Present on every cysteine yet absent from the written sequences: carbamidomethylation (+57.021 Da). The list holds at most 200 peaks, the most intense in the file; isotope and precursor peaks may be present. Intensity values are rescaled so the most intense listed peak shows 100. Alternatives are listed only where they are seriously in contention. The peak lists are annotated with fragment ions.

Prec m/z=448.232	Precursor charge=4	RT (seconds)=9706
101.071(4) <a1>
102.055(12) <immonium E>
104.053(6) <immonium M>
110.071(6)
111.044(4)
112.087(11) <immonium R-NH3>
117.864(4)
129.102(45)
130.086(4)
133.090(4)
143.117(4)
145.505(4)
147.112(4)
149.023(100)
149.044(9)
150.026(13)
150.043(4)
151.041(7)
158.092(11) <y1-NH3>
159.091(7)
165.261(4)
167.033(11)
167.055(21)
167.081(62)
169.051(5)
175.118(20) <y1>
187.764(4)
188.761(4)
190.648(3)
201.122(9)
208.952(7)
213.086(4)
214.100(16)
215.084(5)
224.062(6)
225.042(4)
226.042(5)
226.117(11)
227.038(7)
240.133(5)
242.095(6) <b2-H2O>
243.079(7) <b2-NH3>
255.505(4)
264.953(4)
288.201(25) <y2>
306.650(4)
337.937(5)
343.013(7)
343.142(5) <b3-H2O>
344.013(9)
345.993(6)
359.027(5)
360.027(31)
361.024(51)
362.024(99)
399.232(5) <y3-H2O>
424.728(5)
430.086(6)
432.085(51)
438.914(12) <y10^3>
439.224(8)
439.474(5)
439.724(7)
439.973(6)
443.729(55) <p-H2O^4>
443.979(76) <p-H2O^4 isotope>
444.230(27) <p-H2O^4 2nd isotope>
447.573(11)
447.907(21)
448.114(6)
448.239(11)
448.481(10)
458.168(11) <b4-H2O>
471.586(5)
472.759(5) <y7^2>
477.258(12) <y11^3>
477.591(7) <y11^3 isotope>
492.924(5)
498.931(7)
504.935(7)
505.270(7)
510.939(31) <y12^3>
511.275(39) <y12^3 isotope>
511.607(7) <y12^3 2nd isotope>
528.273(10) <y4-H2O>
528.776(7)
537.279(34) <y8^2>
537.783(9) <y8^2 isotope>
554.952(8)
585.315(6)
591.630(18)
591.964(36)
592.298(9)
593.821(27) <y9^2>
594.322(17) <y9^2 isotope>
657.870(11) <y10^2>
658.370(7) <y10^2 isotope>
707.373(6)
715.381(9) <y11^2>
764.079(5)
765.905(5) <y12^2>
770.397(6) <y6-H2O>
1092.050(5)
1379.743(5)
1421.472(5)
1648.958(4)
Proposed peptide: QMTDKLERIEEELR (very high)
Modified residues: none | Formula: C74H128N22O27S | Bonds covered: 8 of 13 | Stretches of unproven order: Q1-M2, R8-E12

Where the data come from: The material is from Brugia malayi. Conditions of this sample: material: whole worms; time: adult male; treatment: PNGase F deglycosylation in 18O water; extract: total tryptic peptides (no enrichment). Cleaved with trypsin. The instrument in this experiment was Q Exactive.